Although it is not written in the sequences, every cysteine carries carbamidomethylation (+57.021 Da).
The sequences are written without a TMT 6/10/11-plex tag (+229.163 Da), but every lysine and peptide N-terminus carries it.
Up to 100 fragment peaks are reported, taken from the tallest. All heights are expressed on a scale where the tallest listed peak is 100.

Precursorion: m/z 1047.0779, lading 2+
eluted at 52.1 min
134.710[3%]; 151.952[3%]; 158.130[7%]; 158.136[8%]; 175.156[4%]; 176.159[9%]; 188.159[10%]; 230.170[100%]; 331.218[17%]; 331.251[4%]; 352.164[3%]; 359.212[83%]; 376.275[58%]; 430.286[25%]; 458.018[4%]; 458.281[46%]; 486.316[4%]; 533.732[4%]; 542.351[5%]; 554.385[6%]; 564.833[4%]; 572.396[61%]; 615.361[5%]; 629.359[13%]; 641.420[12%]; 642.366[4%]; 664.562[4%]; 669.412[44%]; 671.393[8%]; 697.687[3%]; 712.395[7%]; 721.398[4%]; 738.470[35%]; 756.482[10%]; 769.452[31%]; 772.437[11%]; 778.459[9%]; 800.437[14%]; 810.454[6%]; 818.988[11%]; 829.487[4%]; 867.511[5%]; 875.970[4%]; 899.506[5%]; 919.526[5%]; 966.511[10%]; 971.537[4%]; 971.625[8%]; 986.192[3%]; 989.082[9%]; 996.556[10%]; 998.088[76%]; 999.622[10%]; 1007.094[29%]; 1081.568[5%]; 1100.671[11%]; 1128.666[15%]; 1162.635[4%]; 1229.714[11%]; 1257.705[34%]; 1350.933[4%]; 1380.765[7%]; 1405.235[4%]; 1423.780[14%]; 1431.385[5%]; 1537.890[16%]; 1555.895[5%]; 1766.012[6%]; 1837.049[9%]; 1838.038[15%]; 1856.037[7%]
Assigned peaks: whole tag 230.170 | a1 331.218 | b1 359.212 | y1 376.275 | a2 430.286 | b2 458.281 | int(PSK) 542.351 | y3-18 554.385 | b6^2 564.833 | y3 572.396 | b7^2 629.359 | y4-98 641.420 | b4 642.366 | int(PSKE) 671.393 | b9-98^2 712.395 | y5-98 738.470 | y10-98^2 769.452 | int(PSKEE) 800.437 | b11-98^2 810.454 | y11-98^2 818.988 | y6-98 867.511 | a5 971.625 | y7-98 996.556 | precursor-98^2 998.088 | b5 999.622 | a6 1100.671 | b6 1128.666 | a7 1229.714 | b7 1257.705 | b9-98 1423.780 | y10-98 1537.890
Best candidate: EVPSKEEPS[Phospho]PVK
Confidence: very strong
Modified residues: phosphorylation on S9; Mass error: -0.6 ppm; Explained intensity: 72%; Organism: Homo sapiens; Observed mass: 2092.141 Da; Residues whose order the peaks leave open: P3-S4, P8-S9, P10-V11

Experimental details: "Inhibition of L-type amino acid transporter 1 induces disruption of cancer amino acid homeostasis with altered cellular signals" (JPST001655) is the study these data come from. The specimen is from Homo sapiens. Recorded for this sample: material: biliary tract cancer cells; strain: KKU-100; time: 30 min; extract: Fe(III)-IMAC phosphopeptide enrichment. The peptides result from digestion with trypsin. Instrument for these spectra: Q Exactive.